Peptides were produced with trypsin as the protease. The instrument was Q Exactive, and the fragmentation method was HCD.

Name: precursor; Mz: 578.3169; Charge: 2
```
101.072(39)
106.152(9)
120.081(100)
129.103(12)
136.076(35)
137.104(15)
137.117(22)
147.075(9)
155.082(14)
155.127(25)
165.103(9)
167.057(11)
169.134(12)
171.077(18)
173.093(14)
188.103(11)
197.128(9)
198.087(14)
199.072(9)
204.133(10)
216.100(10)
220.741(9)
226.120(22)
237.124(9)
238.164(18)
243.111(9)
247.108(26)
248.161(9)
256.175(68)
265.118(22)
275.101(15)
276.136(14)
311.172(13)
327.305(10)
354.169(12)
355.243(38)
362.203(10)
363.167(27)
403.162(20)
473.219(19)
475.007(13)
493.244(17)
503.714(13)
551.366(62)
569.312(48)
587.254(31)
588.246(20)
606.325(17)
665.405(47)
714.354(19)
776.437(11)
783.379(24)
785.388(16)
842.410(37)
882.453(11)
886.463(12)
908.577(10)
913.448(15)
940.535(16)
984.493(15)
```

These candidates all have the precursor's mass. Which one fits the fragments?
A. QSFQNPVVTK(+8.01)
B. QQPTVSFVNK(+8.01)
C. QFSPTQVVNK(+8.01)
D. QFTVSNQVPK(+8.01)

Answer A: QSFQNPVVTK(+8.01).

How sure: almost certain, 99%
Annotated peaks: {"120.081": "F immonium", "256.175": "y2", "551.366": "y5", "569.312": "precursor-H2O 2+", "665.405": "y6", "101.072": "a1", "355.243": "y3", "587.254": "b5-H2O", "363.167": "b3", "155.127": "y1", "783.379": "b7-H2O", "137.117": "y1-H2O", "588.246": "b5-NH3", "473.219": "b4-H2O", "238.164": "y2-H2O", "940.535": "y8", "276.136": "int FQ", "198.087": "b2-H2O", "311.172": "int NPV", "169.134": "int PV-CO", "776.437": "y7-NH3", "188.103": "a2", "882.453": "b8-H2O", "216.100": "b2", "199.072": "b2-NH3", "197.128": "int PV", "243.111": "int QN"}